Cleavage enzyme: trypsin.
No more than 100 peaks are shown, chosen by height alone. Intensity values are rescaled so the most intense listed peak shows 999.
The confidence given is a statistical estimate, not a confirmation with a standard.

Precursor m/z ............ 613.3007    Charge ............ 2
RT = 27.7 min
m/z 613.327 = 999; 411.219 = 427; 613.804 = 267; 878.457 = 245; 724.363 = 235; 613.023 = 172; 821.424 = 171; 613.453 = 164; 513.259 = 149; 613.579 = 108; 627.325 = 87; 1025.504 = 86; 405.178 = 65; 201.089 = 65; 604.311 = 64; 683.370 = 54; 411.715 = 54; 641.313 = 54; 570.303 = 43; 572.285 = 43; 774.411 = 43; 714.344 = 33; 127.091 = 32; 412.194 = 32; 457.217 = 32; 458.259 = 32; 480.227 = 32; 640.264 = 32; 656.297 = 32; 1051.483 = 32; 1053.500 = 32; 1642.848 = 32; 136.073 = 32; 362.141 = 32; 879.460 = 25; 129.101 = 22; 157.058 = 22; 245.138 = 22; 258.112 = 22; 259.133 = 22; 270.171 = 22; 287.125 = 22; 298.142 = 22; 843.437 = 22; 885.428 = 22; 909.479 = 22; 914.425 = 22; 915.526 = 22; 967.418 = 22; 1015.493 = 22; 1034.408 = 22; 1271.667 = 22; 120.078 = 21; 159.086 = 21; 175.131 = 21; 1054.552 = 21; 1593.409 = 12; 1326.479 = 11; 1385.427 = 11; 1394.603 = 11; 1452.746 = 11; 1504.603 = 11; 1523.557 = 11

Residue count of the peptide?
Residue count: 13.

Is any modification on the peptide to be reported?
No, none to report.

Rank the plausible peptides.
AEFGPPGPGPGSR - 99%

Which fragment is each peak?
| m/z | ion |
|---|---|
| 120.078 | immonium F |
| 201.089 | b2 |
| 405.178 | b4 |
| 411.219 | y9++ |
| 513.259 | y11++ |
| 570.303 | y6 |
| 627.325 | y7 |
| 656.297 | b7 |
| 724.363 | y8 |
| 821.424 | y9 |
| 878.457 | y10 |
| 879.460 | y10 M+1 |
| 1025.504 | y11 |
| 1051.483 | b12 |

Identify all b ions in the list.
b2, b4, b7 and b12.